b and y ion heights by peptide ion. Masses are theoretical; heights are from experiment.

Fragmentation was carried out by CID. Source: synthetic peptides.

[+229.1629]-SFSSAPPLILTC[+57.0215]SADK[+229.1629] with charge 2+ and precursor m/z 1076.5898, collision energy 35
317.20: 20 (b1)
376.28: 190 (y1)
464.27: 70 (b2)
491.30: 40 (y2)
551.30: 100 (b3)
562.34: 30 (y3)
638.33: 310 (b4)
649.37: 40 (y4)
709.37: 620 (b5)
722.41: 220 (y11^2+)
806.42: 30 (b6)
809.40: 60 (y5)
903.48: 10 (b7)
910.45: 180 (y6)
1016.56: 90 (b8)
1023.53: 280 (y7)
1129.65: 120 (b9)
1136.62: 110 (y8)
1242.73: 90 (b10)
1249.70: 30 (y9)
1343.78: 30 (b11)
1346.76: 110 (y10)
1443.81: 1000 (y11)
1514.84: 80 (y12)
1590.84: 10 (b13)
1601.88: 50 (y13)
1688.91: 30 (y14)
1776.90: 120 (b15)
1835.98: 10 (y15)

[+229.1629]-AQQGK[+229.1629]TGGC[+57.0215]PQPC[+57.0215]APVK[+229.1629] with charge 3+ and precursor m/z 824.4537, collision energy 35
301.21: 20 (b1)
376.28: 100 (y1)
429.27: 20 (b2)
450.76: 100 (y6^2+)
475.34: 20 (y2)
486.31: 40 (b5^2+)
536.83: 30 (b6^2+)
557.32: 30 (b3)
563.32: 30 (y8^2+)
565.34: 20 (b7^2+)
572.40: 350 (y3)
593.85: 50 (b8^2+)
643.43: 130 (y4)
673.87: 200 (b9^2+)
700.35: 10 (y11^2+)
722.39: 30 (b10^2+)
750.88: 20 (y12^2+)
786.42: 1000 (b11^2+)
803.46: 180 (y5)
900.52: 560 (y6)
914.96: 150 (b13^2+)
929.51: 20 (y13^2+)
950.48: 180 (b14^2+)
958.02: 40 (y14^2+)
971.60: 20 (b5)
1022.05: 30 (y15^2+)
1028.58: 10 (y7)
1048.54: 60 (b16^2+)
1072.65: 10 (b6)
1086.08: 50 (y16^2+)
1125.63: 140 (y8)
1129.67: 10 (b7)
1186.69: 30 (b8)
1342.68: 10 (y10)
1346.73: 80 (b9)
1399.70: 10 (y11)
1571.84: 50 (b11)

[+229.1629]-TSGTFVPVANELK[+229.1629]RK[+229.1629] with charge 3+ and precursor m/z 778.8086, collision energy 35
331.22: 40 (b1)
376.28: 110 (y1)
418.25: 20 (b2)
445.32: 10 (y3^2+)
475.27: 20 (b3)
501.86: 80 (y4^2+)
532.38: 30 (y2)
566.38: 20 (y5^2+)
576.32: 70 (b4)
623.41: 20 (y6^2+)
658.92: 30 (y7^2+)
723.39: 160 (b5)
756.98: 460 (y9^2+)
806.52: 90 (y10^2+)
822.46: 220 (b6)
880.05: 110 (y11^2+)
889.63: 20 (y3)
902.02: 40 (b13^2+)
930.58: 60 (y12^2+)
959.09: 220 (y13^2+)
980.08: 110 (b14^2+)
1002.72: 270 (y4)
1018.58: 20 (b8)
1089.61: 1000 (b9)
1245.80: 20 (y6)
1316.84: 30 (y7)
1332.70: 30 (b11)
1512.96: 90 (y9)

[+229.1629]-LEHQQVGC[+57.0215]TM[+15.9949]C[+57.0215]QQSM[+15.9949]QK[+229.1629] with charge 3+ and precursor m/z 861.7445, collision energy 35
305.18: 28 (b3^2+)
343.25: 28 (b1)
369.21: 56 (b4^2+)
369.70: 42 (y4^2+)
376.28: 417 (y1)
433.73: 333 (y5^2+)
472.30: 167 (b2)
482.77: 250 (b6^2+)
497.76: 42 (y6^2+)
504.33: 292 (y2)
511.29: 125 (b7^2+)
577.78: 125 (y7^2+)
591.30: 153 (b8^2+)
609.36: 347 (b3)
641.82: 111 (b9^2+)
651.37: 444 (y3)
701.82: 250 (y9^2+)
715.34: 292 (b10^2+)
737.41: 375 (b4)
738.40: 986 (y4)
781.84: 250 (y10^2+)
795.36: 403 (b11^2+)
810.35: 833 (y11^2+)
865.47: 125 (b5)
866.46: 167 (y5)
923.42: 1000 (b13^2+)
964.54: 764 (b6)
966.93: 319 (b14^2+)
987.94: 153 (y14^2+)
994.52: 250 (y6)
1021.56: 153 (b7)
1040.45: 208 (b15^2+)
1056.47: 83 (y15^2+)
1104.48: 375 (b16^2+)
1120.99: 28 (y16^2+)
1154.55: 181 (y7)
1181.59: 236 (b8)
1282.64: 56 (b9)
1301.58: 83 (y8)
1402.63: 69 (y9)
1429.68: 83 (b10)
1562.66: 28 (y10)
1589.71: 28 (b11)
1619.68: 125 (y11)
1717.77: 42 (b12)
1718.75: 56 (y12)

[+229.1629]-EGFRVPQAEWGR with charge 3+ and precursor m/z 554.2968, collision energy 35
175.12: 62 (y1)
232.14: 25 (y2)
359.21: 162 (b1)
360.21: 562 (b4^2+)
409.74: 75 (b5^2+)
416.23: 112 (b2)
418.22: 750 (y3)
422.21: 325 (y7^2+)
458.27: 12 (b6^2+)
471.74: 12 (y8^2+)
522.30: 225 (b7^2+)
547.26: 62 (y4)
557.81: 162 (b8^2+)
563.30: 162 (b3)
618.30: 363 (y5)
622.34: 975 (b9^2+)
623.33: 1000 (y10^2+)
651.84: 600 (y11^2+)
715.37: 337 (b10^2+)
719.40: 62 (b4)
743.89: 800 (b11^2+)
746.36: 150 (y6)
818.47: 25 (b5)
843.41: 625 (y7)
942.48: 150 (y8)
1243.66: 38 (b9)

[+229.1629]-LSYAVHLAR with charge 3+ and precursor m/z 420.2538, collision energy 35
175.12: 130 (y1)
246.16: 240 (y2)
248.65: 890 (y4^2+)
298.19: 170 (y5^2+)
333.71: 80 (y6^2+)
343.25: 30 (b1)
359.24: 810 (y3)
415.24: 20 (y7^2+)
430.29: 70 (b2)
450.76: 330 (b6^2+)
458.75: 70 (y8^2+)
496.30: 1000 (y4)
507.30: 160 (b7^2+)
542.82: 90 (b8^2+)
593.35: 250 (b3)
595.37: 190 (y5)
664.39: 730 (b4)
666.40: 100 (y6)
763.46: 610 (b5)

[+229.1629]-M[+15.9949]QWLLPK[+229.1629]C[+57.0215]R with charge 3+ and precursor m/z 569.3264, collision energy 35
175.12: 91 (y1)
335.15: 78 (y2)
377.21: 143 (b1)
395.23: 1000 (y4^2+)
451.78: 260 (y5^2+)
505.26: 221 (b2)
601.36: 273 (y7^2+)
665.39: 532 (y8^2+)
686.41: 195 (b7^2+)
691.34: 286 (b3)
692.41: 169 (y3)
766.43: 468 (b8^2+)
789.46: 559 (y4)
804.43: 390 (b4)
902.54: 104 (y5)
917.51: 247 (b5)
1015.63: 26 (y6)